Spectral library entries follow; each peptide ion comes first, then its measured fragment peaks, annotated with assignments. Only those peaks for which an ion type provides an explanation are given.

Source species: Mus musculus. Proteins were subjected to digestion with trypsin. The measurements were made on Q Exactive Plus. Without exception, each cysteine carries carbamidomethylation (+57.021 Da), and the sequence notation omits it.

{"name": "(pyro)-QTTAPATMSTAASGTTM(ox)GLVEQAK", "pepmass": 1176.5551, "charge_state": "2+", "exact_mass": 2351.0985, "peak_mz": [169.10,252.13,270.14,296.12,314.14,346.21,357.18,367.16,385.17,401.19,457.24,475.25,482.22,488.22,553.25,574.32,636.30,654.31,744.43,767.34,992.52,1150.57,1237.60,1244.64,1308.64,1379.67,1480.70,1503.76,1567.76,1698.79], "RelativeIntensity": [0.148,0.802,1.000,0.113,0.112,0.096,0.124,0.167,0.665,0.115,0.109,0.453,0.134,0.137,0.450,0.457,0.359,0.420,0.177,0.465,0.108,0.442,0.719,0.170,0.572,0.187,0.112,0.152,0.352,0.160], "ion": ["int(AP)","int(TAP-H2O)","int(TAP)","b3-H2O","b3","y3","a4","b4-H2O","b4","int(PATM)","y4-H2O","y4","b5","int(PATMS)","b6","y5","b7-H2O","b7","y7","b8-H2O","y9","y11","y12","y13-CH4SO","y13","y14","y15","y16-CH4SO","y16","y17"]}
Reliability: 99%

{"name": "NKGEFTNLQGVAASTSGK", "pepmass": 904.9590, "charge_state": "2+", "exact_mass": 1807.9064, "peak_mz": [129.10,147.11,204.13,225.13,226.12,243.14,291.17,300.17,429.21,479.24,550.28,621.32,777.41,1132.59,1233.62,1566.76], "RelativeIntensity": [0.873,0.298,0.171,0.152,0.574,0.292,0.342,0.167,0.170,0.569,0.224,0.903,1.000,0.264,0.216,0.755], "ion": ["y1-H2O","y1","y2","b2-H2O","b2-NH3","b2","y3","b3","b4","y5","y6","y7","y9","y12","y13","y16"]}
Reliability: 99%

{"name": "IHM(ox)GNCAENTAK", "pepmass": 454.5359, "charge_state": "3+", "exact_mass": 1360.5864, "peak_mz": [102.06,110.07,129.10,130.09,133.04,147.11,173.09,201.09,216.10,218.15,251.15,285.13,319.11,319.20,327.13,345.14,416.22,433.24,456.17,505.25,544.27,562.28,569.25,633.32,729.28,793.35], "RelativeIntensity": [0.273,0.527,0.361,0.195,0.536,0.398,0.073,0.070,0.127,0.302,0.342,0.152,0.070,0.271,0.195,0.082,0.088,0.465,0.089,0.077,0.481,1.000,0.345,0.581,0.125,0.096], "ion": ["immonium E","immonium H","y1-H2O","y1-NH3","immonium C(cam)","y1","int(TA)","int(AE)","int(NT)","y2","b2","b5 2+","int(M(ox)GN)","y3","int(ENT-H2O)","int(ENT)","y4-NH3","y4","int(HM(ox)GN)","b5-CH4SO","y5-H2O","y5","b5","y6","b6","y7"]}
Reliability: 99%